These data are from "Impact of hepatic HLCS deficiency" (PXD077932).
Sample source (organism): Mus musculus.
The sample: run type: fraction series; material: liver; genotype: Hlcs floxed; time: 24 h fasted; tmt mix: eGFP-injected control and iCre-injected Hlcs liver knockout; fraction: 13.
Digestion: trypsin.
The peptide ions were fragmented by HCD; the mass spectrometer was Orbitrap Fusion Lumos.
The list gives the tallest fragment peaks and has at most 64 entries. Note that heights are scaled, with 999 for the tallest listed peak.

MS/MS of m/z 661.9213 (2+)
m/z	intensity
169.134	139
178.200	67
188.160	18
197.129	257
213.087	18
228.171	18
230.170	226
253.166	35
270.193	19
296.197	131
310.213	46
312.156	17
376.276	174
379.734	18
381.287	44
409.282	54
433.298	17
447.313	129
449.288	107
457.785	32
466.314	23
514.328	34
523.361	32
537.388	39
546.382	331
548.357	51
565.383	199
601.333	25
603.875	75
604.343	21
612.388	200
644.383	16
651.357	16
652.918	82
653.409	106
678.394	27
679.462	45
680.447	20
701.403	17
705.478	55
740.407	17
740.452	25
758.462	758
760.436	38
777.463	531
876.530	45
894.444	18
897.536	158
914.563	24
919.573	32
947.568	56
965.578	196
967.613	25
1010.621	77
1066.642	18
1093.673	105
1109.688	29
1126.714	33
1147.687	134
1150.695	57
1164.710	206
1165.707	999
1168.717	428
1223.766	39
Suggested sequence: VPVIRPDVAK(+229.16) - near certain, 99%
Explained intensity: 62% | Cleavages seen: 8 of 9 | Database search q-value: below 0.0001 | Source protein: Propionyl-CoA carboxylase alpha chain, mitochondrial (Pcca, Q91ZA3) | Protein positions: 545-554
Matched peaks: y1 +K(+229.16) = 376.276, y2 +A = 447.313, y3 +V = 546.382, y5 +PD = 758.462, y5++ = 379.734, y6 +R = 914.563, y6++ = 457.785, y7++ +I = 514.328, y8 +V = 1126.714, y9 +P = 1223.766, y9++ = 612.388, b2 +VP = 197.129, b3 +V = 296.197, b4 +I = 409.282, b5 +R = 565.383, b7 +PD = 777.463, b8 +V = 876.530, b9 +A = 947.568, y4-NH3 = 644.383, y5-H2O = 740.452, y6-NH3 = 897.536, y7-NH3 = 1010.621, y8-NH3 = 1109.688, y9-NH3++ = 603.875, b5-NH3 = 548.357, b7-NH3 = 760.436, a2 = 169.134, a4 = 381.287, a5 = 537.388, a9 = 919.573, precursor-H2O++ = 652.918, precursor-NH3++ = 653.409, internal PD = 213.087, internal IR = 270.193, internal PVI = 310.213, internal PDV = 312.156, internal PVIR = 466.314, internal PVIRPD = 678.394, whole tag = 230.170